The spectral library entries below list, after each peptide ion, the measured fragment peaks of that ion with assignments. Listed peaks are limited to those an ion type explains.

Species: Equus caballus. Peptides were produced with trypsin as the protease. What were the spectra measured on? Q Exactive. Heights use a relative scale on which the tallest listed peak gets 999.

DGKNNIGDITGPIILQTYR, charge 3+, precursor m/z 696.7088
```text
[175.119,999] [y1]
[680.373,822] [y5]
[793.457,745] [y6]
[1003.594,430] [y8]
[136.076,423] [Y immonium]
[1060.619,403] [y9]
[567.287,319] [y4]
[642.320,309] [b6]
[814.368,297] [b8]
[158.093,275] [y1-NH3]
[1161.660,227] [y10]
[330.166,224] [internal DIT]
[906.539,215] [y7]
[268.166,202] [internal GPI]
```
Confidence in the match: high

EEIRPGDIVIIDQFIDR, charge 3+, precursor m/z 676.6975
```text
[175.119,999] [y1]
[797.379,872] [b7]
[793.385,619] [y6]
[906.469,538] [y7]
[1009.534,533] [b9]
[910.465,522] [b8]
[678.357,476] [y5]
[779.372,290] [b7-H2O]
[1019.555,283] [y8]
[981.539,229] [a9]
[344.182,198] [a3]
[244.094,177] [internal DQ]
[661.333,176] [y5-NH3]
[550.299,166] [y4]
[1094.623,159] [a10]
[243.134,147] [internal EI]
[261.159,146] [internal FI]
[403.231,133] [y3]
[233.165,127] [internal FI-CO]
[892.453,126] [b8-H2O]
[158.093,123] [y1-NH3]
[1122.619,123] [b10]
[155.082,122] [internal PG]
[225.123,108] [internal EI-H2O]
```
Confidence in the match: high

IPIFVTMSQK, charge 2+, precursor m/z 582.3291
```text
[183.149,999] [a2]
[211.144,618] [b2]
[840.428,411] [y7]
[693.359,178] [y6]
[358.213,174] [internal PIF]
[594.290,169] [y5]
[147.113,128] [y1]
[362.204,124] [y3]
[493.246,104] [y4]
[953.506,99] [y8]
[258.145,87] [y2-NH3]
[130.086,87] [y1-NH3]
[261.160,75] [internal IF]
[233.165,61] [internal IF-CO]
[348.192,58] [internal FVT]
[257.160,56] [y2-H2O]
```
Confidence in the match: high